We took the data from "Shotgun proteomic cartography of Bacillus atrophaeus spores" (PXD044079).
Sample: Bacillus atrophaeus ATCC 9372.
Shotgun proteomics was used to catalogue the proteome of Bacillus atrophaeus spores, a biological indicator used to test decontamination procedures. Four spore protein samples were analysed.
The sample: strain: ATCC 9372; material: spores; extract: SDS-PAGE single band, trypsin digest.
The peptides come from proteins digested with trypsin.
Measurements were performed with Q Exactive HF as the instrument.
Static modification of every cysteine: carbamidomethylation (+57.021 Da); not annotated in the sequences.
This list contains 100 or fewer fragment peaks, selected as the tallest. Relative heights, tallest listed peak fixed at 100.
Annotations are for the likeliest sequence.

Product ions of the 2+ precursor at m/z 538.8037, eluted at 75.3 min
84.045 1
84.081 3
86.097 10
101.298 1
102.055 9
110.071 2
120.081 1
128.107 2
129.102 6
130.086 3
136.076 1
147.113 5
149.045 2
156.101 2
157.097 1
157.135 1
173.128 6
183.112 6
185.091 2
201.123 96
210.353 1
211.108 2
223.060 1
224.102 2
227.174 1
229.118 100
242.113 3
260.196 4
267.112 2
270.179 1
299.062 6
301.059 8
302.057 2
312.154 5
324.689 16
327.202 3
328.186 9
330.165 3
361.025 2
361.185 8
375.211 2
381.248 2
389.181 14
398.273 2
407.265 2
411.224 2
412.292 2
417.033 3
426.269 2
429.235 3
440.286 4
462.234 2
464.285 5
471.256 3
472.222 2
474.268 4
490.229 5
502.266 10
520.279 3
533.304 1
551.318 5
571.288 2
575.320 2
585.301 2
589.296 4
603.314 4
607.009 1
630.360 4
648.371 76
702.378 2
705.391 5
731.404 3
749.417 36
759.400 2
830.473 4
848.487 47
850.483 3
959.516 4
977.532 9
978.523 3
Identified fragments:
ion	m/z
y1	147.11
y2	260.20
y3	407.27
y4	464.29
y5	551.32
y6	648.37
y6²⁺	324.69
y7	749.42
y7²⁺	375.21
y8	848.49
y9	977.53
b2	229.12
b3	328.19
b4	429.24
y1-H2O	129.10
y1-NH3	130.09
y5-H2O	533.30
y6-H2O	630.36
y7-H2O	731.40
y8-H2O	830.47
y9-H2O	959.52
b2-H2O	211.11
b4-H2O	411.22
a2	201.12
int. PS-CO	157.10
int. PS	185.09
int. PSG-H2O	224.10
int. PSG	242.11
int. EVT-H2O	312.15
int. EVT	330.17
int. PSGF	389.18
int. PSGFI	502.27
imm. E-H2O	84.05
imm. K-NH3	84.08
imm. L/I	86.10
imm. E	102.06
imm. F	120.08
Top hit: VEVTPSGFIK (prob. 99%)
Modifications: none | Molecular formula: C50H81N11O15 | Mass error: +1.4 ppm | Source protein: Endoglucanase (BATR1942_02720, A0ABM5LUB2) | Location: 171-180 | Taxon: Bacillus atrophaeus | Measured neutral mass: 1075.593 Da | Residues whose order the peaks leave open: none